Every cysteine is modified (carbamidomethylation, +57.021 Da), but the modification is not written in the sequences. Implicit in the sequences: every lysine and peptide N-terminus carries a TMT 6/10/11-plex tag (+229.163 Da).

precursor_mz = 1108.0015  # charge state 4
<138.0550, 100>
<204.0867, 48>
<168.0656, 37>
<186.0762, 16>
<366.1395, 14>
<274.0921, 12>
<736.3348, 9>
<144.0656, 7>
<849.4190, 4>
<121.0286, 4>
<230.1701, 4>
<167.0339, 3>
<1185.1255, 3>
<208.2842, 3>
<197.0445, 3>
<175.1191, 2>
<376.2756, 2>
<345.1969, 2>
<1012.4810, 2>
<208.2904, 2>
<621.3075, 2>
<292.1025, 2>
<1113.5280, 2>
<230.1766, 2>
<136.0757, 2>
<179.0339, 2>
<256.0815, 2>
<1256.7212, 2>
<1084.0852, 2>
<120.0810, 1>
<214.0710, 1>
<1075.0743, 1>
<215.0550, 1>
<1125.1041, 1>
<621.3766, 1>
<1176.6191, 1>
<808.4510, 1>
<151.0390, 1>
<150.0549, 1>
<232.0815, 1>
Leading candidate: none found
Measured neutral mass: 4427.977 Da

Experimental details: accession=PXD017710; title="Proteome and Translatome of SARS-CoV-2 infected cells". Sample organism: Homo sapiens. Conditions of this sample: run type: fraction series; material: cells; fraction: 3. Proteolysis was carried out with trypsin. Acquired on Q Exactive HF with HCD.